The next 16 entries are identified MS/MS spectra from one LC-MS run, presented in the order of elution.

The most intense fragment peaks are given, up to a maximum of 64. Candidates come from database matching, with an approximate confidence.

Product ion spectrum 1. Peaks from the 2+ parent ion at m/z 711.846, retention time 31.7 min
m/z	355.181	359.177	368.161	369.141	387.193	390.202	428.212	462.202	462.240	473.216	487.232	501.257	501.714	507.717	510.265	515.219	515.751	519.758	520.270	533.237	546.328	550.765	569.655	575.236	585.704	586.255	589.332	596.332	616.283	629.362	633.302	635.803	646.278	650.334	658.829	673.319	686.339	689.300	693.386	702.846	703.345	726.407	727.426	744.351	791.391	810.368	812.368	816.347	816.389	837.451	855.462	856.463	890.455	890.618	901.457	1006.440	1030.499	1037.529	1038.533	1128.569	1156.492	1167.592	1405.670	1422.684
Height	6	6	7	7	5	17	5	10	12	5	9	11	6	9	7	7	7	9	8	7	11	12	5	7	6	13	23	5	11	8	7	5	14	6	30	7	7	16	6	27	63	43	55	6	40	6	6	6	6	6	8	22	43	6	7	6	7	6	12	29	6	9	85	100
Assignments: {"precursor": 1422.684, "y9": 890.455, "y8": 791.391, "precursor-18^2": 702.846, "y6": 589.332, "y4": 390.202, "y10-18^2": 510.265, "b4-18": 368.161, "b4-17": 369.141, "b5": 533.237, "y10": 1037.529, "b8-18": 816.347, "y8-18^2": 387.193, "b9-17^2": 473.216}
What it could be:
1. QAGEFVSDKAGDAK - probable
PTMs: none | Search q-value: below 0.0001

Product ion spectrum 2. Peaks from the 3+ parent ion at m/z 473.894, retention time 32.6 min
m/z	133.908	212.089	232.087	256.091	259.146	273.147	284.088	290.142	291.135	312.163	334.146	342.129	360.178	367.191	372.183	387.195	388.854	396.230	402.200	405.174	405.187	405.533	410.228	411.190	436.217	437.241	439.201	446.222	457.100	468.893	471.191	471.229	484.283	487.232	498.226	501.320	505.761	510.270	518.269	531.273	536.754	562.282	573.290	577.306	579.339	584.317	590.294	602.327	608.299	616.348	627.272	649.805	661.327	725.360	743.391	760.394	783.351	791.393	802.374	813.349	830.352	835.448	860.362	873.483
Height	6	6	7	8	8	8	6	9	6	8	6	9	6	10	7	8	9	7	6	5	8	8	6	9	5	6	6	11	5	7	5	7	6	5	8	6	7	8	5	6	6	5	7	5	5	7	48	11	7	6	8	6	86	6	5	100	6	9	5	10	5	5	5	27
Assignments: {"y7": 760.394, "y6": 661.327, "y5": 590.294, "y8": 873.483, "y2": 290.142, "b3-18": 256.091, "y7-17^2": 372.183, "y12-18^2": 608.299, "y8^2": 437.241, "y3": 405.174}
What it could be:
1. DASSGELVAGKDDR - probable
PTMs: none | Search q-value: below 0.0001

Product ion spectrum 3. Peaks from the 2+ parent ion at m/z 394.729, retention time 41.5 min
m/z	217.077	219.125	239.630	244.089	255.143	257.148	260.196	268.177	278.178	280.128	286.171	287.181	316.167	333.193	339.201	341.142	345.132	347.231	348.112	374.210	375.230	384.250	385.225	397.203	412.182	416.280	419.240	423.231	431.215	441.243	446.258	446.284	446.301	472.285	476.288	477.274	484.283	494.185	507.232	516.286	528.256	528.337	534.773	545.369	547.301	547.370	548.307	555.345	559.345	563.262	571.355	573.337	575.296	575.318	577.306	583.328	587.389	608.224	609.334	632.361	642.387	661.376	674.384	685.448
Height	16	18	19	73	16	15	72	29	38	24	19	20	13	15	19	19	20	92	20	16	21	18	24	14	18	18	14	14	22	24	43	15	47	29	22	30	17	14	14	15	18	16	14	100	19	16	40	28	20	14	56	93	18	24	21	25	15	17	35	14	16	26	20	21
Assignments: {"y5": 545.369, "y3": 347.231, "y2": 260.196, "y4": 446.301, "y5-17": 528.337}
What it could be:
1. DQVVSIK - probable
PTMs: none | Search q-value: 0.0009

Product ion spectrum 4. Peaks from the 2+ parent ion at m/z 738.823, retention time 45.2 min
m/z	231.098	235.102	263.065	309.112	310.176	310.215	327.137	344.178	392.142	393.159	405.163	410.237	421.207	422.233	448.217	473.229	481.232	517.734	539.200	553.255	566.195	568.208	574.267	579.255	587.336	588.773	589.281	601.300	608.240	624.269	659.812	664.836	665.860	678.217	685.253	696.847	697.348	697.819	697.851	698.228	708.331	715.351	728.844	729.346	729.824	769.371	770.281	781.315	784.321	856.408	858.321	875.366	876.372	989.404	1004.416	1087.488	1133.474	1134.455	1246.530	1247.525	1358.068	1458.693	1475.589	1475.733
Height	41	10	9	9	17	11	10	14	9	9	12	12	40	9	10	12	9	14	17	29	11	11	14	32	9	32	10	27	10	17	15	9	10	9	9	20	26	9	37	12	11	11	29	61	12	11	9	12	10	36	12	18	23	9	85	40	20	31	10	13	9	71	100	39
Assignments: {"y7": 1004.416, "b2": 231.098, "y3-17": 421.207, "y4": 601.300, "y8": 1133.474, "y6": 875.366, "y2": 310.176, "b3": 344.178, "y9 iso1": 1247.525, "b7-18": 858.321, "precursor-18^2": 729.824, "b4": 473.229, "y5": 715.351, "y9": 1246.530}
What it could be:
1. TELEEC(+57.02)NYQYK - secure
PTMs: carbamidomethylation on C6 | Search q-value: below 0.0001

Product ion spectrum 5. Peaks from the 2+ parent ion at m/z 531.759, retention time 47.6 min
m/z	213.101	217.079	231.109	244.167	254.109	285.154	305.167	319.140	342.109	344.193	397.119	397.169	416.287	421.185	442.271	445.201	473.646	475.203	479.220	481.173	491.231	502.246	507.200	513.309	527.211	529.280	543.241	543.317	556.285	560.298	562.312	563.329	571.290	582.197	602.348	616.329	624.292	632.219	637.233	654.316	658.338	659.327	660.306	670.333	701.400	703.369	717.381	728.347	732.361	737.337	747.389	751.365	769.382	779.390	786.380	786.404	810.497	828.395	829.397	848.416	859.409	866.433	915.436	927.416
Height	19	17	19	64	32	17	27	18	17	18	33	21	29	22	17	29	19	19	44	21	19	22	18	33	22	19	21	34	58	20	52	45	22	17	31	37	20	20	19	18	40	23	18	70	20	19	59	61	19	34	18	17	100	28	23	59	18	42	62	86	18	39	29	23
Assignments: {"y7-17": 769.382, "y2": 244.167, "y7": 786.404, "y6": 658.338, "y5": 543.317}
What it could be:
1. EFQDLGEPK - secure
PTMs: none | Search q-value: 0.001

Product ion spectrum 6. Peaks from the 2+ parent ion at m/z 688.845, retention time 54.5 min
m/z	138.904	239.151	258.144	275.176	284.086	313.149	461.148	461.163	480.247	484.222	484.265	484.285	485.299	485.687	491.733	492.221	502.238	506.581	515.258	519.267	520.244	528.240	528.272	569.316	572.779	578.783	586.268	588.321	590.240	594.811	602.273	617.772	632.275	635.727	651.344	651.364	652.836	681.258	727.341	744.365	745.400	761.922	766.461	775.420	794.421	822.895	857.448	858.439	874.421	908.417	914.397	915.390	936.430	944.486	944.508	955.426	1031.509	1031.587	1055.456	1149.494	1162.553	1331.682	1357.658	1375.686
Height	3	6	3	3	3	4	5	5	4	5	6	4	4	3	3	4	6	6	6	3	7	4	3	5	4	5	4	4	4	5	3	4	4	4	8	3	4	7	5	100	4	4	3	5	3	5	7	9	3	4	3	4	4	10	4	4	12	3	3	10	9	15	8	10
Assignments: {"y7": 744.365, "y10": 1031.509, "y9": 944.486, "y11": 1162.553, "b5": 520.244, "y8": 857.448, "b5-18": 502.238, "y7-17": 727.341, "y11-18^2": 572.779}
What it could be:
1. TLMSSIPEQSGAR - probable
PTMs: none | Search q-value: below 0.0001

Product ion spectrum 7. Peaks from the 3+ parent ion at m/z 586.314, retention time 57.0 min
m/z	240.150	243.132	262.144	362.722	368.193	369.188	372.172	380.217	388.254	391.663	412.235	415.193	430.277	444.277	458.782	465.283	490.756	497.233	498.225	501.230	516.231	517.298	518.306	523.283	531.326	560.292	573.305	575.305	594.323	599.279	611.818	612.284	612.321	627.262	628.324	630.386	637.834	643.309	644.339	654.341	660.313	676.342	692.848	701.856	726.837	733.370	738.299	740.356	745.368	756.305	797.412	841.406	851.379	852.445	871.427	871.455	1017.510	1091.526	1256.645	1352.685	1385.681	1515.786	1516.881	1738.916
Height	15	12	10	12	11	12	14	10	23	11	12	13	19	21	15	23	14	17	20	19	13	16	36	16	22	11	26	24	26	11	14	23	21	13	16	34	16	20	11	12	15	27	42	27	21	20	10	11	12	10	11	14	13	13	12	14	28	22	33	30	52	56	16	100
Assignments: {"y12": 1515.786, "y11-17": 1385.681, "y11-18^2": 692.848, "y5": 630.386, "y10-18": 1256.645, "y8": 1017.510, "b11-18^2": 676.342, "y11^2": 701.856, "y9^2": 573.305, "b5-18": 594.323, "b4-18": 465.283, "y3": 388.254, "b10-18^2 iso1": 612.321, "b12-17^2": 733.370, "y10^2": 637.834, "y4": 517.298, "b10-18^2": 611.818, "b8-18^2": 490.756, "b7-17": 852.445, "int EKEE": 516.231, "int EL": 243.132, "b13-17^2": 797.412, "y6^2": 380.217}
What it could be:
1. QLLQEKEEELEIQK - secure
PTMs: none | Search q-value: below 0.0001

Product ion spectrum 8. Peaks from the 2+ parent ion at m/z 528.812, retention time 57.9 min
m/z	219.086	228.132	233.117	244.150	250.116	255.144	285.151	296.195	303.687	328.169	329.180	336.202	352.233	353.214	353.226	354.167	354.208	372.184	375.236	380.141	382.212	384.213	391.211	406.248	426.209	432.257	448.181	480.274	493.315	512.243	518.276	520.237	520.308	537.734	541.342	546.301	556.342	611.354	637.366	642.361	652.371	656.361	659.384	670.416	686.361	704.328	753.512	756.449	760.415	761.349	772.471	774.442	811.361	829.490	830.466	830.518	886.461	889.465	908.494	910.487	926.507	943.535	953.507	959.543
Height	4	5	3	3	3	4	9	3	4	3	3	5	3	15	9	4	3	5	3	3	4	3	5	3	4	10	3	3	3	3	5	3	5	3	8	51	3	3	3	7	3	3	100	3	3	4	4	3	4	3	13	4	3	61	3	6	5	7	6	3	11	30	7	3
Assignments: {"y6": 659.384, "y8": 829.490, "y5": 546.301, "y9": 943.535, "y7": 772.471, "y9-17": 926.507, "y4": 432.257, "y6-17": 642.361, "b2": 228.132, "y3": 375.236, "b5-18": 493.315, "y8-18^2": 406.248}
What it could be:
1. LNGILNGVTR - secure
PTMs: none | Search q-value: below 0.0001

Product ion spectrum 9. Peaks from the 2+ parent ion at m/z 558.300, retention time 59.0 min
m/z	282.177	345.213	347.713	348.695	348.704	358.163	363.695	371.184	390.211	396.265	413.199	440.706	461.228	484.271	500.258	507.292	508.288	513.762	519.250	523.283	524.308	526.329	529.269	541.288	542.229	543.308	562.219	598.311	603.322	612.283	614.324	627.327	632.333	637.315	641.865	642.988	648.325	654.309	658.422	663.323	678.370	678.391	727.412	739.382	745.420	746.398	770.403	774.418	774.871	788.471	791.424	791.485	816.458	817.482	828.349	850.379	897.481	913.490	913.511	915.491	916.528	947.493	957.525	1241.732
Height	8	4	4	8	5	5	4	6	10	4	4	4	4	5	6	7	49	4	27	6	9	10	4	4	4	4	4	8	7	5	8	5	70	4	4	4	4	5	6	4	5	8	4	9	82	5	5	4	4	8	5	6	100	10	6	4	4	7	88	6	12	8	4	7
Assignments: {"y7": 816.458, "y8": 913.511, "y6": 745.420, "y5": 632.333, "y4": 519.250, "y3": 390.211, "int PALLE": 524.308, "y5-18": 614.324, "y6-18": 727.412}
What it could be:
1. AMPALLEQSR - secure
PTMs: none | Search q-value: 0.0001

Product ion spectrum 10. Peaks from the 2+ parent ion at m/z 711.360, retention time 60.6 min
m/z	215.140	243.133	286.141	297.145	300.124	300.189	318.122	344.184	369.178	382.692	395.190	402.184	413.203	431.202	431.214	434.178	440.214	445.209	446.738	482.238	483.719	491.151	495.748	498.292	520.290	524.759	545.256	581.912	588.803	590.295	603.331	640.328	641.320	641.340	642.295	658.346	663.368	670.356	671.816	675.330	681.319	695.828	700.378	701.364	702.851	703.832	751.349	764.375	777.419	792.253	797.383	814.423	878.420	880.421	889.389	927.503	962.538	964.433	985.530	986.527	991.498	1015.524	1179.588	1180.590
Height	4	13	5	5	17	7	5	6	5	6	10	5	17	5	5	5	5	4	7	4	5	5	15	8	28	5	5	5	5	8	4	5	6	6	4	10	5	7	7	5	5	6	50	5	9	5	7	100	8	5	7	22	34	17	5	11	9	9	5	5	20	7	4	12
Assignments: {"y6": 764.375, "y6-64": 700.378, "y7": 878.420, "y4": 520.290, "y7-64": 814.423, "y8": 991.498, "b4-18": 413.203, "b2": 243.133, "y8-64": 927.503, "b6": 658.346, "precursor-17^2": 702.851, "y10^2": 590.295, "y6^2": 382.692, "b6-17": 641.320, "b3": 344.184, "y7-17^2": 431.202, "b4": 431.214, "b6-18": 640.328, "a2": 215.140, "y10": 1179.588}
What it could be:
1. LETSLNPM(+15.99)PTFR - secure
PTMs: oxidation on M8 | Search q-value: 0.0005

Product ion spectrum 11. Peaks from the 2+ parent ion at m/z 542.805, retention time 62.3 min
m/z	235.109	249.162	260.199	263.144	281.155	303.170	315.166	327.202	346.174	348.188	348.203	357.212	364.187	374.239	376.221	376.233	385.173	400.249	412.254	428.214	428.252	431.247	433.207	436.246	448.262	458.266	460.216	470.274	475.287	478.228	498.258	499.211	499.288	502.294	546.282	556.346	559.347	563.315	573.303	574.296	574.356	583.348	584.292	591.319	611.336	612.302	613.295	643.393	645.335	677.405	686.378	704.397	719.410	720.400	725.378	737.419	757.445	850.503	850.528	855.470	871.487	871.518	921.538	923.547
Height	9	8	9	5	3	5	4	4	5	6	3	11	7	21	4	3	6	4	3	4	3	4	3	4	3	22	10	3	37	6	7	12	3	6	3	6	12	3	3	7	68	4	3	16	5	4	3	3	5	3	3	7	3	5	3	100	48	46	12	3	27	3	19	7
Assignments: {"y6": 737.419, "y5": 574.356, "y7": 850.503, "y4": 475.287, "y4-17": 458.266, "y3": 374.239, "y8": 921.538, "y3-17": 357.212, "b2": 235.109, "y2": 260.199, "int YVT": 364.187, "int YVTN": 478.228, "y5-18": 556.346, "b3": 348.188, "int YVT-18": 346.174, "y6-17": 720.400, "int VTN": 315.166, "int LYV": 376.221, "int VTNI": 428.252, "y6-18": 719.410}
What it could be:
1. YALYVTNIK - secure
PTMs: none | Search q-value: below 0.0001
Likely co-fragmented peptide: IVNPTGELLK/2 at m/z 542.32, with b3 327.202, y5 559.347, y7 757.445, y8 871.487

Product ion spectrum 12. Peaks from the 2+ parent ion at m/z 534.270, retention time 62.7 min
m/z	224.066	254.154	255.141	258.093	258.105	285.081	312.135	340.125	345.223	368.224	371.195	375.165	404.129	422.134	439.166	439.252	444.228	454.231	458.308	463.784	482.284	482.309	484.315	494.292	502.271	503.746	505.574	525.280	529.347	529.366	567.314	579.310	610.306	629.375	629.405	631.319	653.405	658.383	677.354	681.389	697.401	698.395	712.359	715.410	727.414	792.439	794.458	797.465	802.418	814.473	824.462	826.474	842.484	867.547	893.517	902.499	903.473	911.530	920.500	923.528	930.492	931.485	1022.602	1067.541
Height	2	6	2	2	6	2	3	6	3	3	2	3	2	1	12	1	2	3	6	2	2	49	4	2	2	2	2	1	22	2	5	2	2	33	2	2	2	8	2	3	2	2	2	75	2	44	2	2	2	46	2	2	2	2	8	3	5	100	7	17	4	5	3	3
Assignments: {"y4": 482.309, "y6": 792.439, "y5": 629.375, "b3": 439.166, "y7": 920.500, "y7-17": 903.473, "precursor": 1067.541, "b3-64": 375.165, "y3-17": 368.224, "precursor-64^2": 502.271, "y2-17": 255.141, "b2-18": 258.093, "b3-17": 422.134}
What it could be:
1. M(+15.99)QYFPIPR - secure
PTMs: oxidation on M1 | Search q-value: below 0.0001

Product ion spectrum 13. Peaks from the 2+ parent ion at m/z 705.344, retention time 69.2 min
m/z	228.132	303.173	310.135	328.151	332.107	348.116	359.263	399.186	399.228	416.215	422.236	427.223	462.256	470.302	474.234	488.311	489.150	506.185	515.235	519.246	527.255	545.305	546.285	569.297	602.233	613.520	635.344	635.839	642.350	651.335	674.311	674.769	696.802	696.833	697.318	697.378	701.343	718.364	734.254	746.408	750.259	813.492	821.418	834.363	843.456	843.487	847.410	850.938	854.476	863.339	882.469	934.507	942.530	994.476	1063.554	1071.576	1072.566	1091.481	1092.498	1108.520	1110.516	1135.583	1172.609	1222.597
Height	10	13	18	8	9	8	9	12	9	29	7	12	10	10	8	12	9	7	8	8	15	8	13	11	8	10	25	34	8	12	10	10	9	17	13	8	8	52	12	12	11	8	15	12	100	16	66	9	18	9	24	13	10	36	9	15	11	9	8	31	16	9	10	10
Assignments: {"y7": 847.410, "y6": 718.364, "y8": 994.476, "y9": 1108.520, "b4": 416.215, "precursor-17^2": 696.833, "y4": 488.311, "b4-17": 399.186, "y4-18": 470.302, "b6-18": 674.311, "y3": 359.263, "y9-17": 1091.481, "int EDDE": 489.150, "y6-17": 701.343}
What it could be:
1. TSLNFEDDELVK - secure
PTMs: none | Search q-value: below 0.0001

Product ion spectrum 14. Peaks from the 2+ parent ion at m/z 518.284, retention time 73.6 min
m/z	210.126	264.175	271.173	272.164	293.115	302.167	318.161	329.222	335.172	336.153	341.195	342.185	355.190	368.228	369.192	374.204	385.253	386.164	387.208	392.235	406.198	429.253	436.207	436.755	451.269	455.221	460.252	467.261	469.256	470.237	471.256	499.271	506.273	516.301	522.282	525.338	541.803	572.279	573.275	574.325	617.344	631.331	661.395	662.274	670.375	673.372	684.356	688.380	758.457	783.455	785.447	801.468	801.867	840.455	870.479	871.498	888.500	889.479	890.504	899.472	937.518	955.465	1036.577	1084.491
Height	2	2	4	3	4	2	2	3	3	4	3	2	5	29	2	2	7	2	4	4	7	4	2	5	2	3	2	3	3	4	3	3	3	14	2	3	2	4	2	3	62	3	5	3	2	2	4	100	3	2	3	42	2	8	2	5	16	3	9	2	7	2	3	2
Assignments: {"y6": 688.380, "y5": 617.344, "y7": 801.468, "y3-17": 368.228, "y8": 888.500, "y4": 516.301, "y3": 385.253, "y2-17": 271.173, "y7-18^2": 392.235, "y4-17": 499.271, "y8-18": 870.479, "int MPL": 342.185, "y6-18": 670.375, "y7-18": 783.455}
What it could be:
1. FSLATMPLR - secure
PTMs: none | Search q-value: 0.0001

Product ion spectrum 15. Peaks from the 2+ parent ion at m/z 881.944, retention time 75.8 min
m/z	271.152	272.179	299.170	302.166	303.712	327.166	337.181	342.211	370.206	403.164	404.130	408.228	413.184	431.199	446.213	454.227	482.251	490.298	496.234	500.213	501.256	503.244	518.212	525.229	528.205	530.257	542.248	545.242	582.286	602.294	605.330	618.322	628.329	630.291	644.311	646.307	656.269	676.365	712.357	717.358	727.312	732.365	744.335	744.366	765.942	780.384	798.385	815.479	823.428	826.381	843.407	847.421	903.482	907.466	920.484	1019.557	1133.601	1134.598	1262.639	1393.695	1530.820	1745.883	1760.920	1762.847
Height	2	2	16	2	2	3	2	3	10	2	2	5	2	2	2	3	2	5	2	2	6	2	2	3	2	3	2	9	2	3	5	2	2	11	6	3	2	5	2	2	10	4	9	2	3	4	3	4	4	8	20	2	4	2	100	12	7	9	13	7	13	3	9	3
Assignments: {"y8": 920.484, "b8": 843.407, "b3": 299.170, "y11": 1262.639, "y9": 1019.557, "b6": 630.291, "b4": 370.206, "b7-17": 727.312, "y10 iso1": 1134.598, "b7": 744.335, "b8-17": 826.381, "y10": 1133.601, "y12": 1393.695, "b5": 501.256, "y6": 676.365, "y4": 490.298, "y5": 605.330, "y7": 823.428, "a6": 602.294, "int VAME": 431.199}
What it could be:
1. AQVAMENVPFADTTIR - secure
PTMs: none | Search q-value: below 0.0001

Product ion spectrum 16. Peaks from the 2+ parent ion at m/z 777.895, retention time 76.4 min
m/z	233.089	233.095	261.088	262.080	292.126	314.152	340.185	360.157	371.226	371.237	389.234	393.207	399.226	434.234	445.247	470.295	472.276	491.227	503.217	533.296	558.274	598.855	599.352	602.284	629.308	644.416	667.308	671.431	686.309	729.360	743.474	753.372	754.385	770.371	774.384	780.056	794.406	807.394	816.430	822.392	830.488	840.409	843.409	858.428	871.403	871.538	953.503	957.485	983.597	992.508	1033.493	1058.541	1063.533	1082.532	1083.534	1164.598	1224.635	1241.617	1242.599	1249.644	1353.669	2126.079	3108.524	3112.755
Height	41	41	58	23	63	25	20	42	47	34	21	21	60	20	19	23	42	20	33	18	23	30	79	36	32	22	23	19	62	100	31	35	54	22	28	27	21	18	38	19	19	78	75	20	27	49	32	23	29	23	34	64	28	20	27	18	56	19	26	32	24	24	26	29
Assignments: {"y8": 840.409, "b2": 261.088, "b3": 360.157, "a2": 233.095, "b5": 602.284, "y7": 753.372, "y9": 953.503, "y10 iso1": 1083.534, "y10": 1082.532, "y8-18": 822.392, "y5": 533.296}
What it could be:
1. MEVIELSGYVSAEK - secure
PTMs: none | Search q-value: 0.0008

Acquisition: Sample origin: Schizosaccharomyces pombe 927. Anti-cMyc immunoprecipitation from mitochondria (Mg2+), short SDS-PAGE migration, Coomassie staining, in-gel trypsin digestion; nanoElute C18 Aurora column 100 min gradient, timsTOF Pro PASEF DDA, m/z 100-1700. The proteins were cleaved with trypsin. Which instrument? timsTOF Pro.